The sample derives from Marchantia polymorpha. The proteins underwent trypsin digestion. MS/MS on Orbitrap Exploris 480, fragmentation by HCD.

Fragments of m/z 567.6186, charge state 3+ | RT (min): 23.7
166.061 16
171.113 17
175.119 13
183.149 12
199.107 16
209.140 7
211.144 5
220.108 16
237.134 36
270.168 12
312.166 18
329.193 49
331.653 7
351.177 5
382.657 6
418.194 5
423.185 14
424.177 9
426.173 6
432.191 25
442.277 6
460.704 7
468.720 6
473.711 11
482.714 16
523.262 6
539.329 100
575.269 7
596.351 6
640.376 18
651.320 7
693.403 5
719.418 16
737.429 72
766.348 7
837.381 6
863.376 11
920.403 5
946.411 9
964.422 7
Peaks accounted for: {"175.12": "y1 +R", "329.19": "y3 +PG", "442.28": "y4 +I", "539.33": "y5 +P", "270.17": "y5^2+", "640.38": "y6 +T", "737.43": "y7 +P", "237.13": "b2 +VH", "351.18": "b3 +N", "575.27": "b5 +SH", "331.65": "b6^2+ +S", "863.38": "b8 +SN", "432.19": "b8^2+", "964.42": "b9 +T", "482.71": "b9^2+", "312.17": "y3-17", "719.42": "y7-18", "423.19": "b8-18^2+", "946.41": "b9-18", "473.71": "b9-18^2+", "209.14": "a2", "171.11": "internal TP-28", "183.15": "internal PI-28", "199.11": "internal TP", "211.14": "internal PI", "426.17": "internal NSHS"}
Possible sequences: {"VHNSHSSNTPTPIPGR": 0.99}
Elemental formula: C71H113N25O24
Theoretical neutral mass: 1699.8390 Da
Precursor error: -3.0 ppm
Bond coverage: 11 of 15
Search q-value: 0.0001
Source protein: Uncharacterized protein (Mp_4g18350, A0AAF6BB83)
Protein positions: 617-632
Neutral mass: 1699.834 Da